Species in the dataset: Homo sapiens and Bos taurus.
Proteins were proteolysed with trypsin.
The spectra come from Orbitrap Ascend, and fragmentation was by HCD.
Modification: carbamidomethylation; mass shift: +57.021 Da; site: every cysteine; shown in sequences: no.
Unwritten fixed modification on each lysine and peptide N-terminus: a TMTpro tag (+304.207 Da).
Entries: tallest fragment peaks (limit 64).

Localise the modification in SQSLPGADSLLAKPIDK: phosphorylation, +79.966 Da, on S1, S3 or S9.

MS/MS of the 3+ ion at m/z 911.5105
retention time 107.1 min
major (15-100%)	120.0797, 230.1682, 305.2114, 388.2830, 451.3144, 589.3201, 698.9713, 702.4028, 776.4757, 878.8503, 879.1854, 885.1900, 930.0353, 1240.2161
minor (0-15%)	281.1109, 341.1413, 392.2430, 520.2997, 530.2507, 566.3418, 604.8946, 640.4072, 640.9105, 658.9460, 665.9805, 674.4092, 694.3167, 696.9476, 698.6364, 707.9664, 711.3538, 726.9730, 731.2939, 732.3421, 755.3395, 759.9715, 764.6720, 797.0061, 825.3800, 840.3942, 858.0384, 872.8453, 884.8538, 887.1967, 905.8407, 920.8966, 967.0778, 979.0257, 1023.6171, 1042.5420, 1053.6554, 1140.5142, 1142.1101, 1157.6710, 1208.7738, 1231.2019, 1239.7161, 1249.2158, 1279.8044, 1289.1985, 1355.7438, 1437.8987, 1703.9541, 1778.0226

Judged by b1 at 392.2430 and b2 at 520.2997, the fit is to S3 and not to S1. Localization to S3 is in line with y9++ at 797.0061, y13++ at 967.0778 and y14++ at 1023.6171; localization to S9 is not. The modified site is S3, giving SQS[+79.9663]LPGADSLLAKPIDK.

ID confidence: 0.99
Identified fragments:
  451.31 y1
  566.34 y2
  776.48 y4
  1208.77 y5
  604.89 y5++
  1279.80 y6
  640.41 y6++
  696.95 y7++
  797.01 y9++
  967.08 y13++
  1023.62 y14++
  392.24 b1
  520.30 b2
  1140.51 b8
  979.03 b13++
  589.32 b3-H3PO4
  702.40 b4-H3PO4
  1042.54 b8-H3PO4
  1355.74 b11-H3PO4
  930.04 b13-H3PO4++
  878.85 p-H3PO4+++
  905.84 p-NH3+++
  341.14 int(PGAD)
  305.21 tag ion
  640.91 y6++ isotope
  879.19 p-H3PO4+++ isotope